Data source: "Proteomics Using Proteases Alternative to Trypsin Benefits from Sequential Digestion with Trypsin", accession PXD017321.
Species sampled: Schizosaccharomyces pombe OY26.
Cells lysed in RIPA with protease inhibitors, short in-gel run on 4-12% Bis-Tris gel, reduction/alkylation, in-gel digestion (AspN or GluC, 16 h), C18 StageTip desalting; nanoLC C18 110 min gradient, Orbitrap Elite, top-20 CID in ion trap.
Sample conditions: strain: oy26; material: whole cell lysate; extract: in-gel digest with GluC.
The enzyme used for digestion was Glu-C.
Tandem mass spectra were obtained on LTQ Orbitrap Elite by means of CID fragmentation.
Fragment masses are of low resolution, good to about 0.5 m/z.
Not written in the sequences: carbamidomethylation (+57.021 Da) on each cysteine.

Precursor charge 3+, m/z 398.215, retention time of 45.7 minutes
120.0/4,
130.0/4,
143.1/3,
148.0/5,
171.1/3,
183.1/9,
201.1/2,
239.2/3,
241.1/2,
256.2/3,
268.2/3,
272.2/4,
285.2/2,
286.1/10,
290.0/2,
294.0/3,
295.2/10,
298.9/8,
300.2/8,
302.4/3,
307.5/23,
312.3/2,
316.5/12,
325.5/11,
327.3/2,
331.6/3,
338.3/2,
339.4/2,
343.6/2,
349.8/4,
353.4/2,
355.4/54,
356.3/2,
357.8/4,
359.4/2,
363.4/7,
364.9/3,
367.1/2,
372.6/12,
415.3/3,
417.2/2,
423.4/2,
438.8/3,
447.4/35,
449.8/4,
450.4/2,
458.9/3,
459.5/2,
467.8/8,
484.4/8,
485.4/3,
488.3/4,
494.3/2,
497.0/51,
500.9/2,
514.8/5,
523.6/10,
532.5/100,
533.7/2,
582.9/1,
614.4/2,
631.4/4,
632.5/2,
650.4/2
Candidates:
  (+42.01)-SAVDKRAKFE | 99%
Bond coverage: 8 of 9
Protein match: Farnesyl pyrophosphate synthase (fps1, O14230)
Position in protein: 2-11
Neutral mass: 1191.623 Da
Interpreted peaks: {"y1 +E": 148.0, "y2 +F": 295.2, "y3 +K": 423.4, "y4 +A": 494.3, "y7(2+) +DKR": 447.4, "y8(2+) +V": 497.0, "y9(2+) +A": 532.5, "y9(3+)": 355.4, "b2 +(+42.01)-SA": 201.1, "b3 +V": 300.2, "b4 +D": 415.3, "b2-18": 183.1, "y5(2+) or y8-18(3+)": 325.5, "b9(2+) or y9-18(2+)": 523.6, "imm F": 120.0}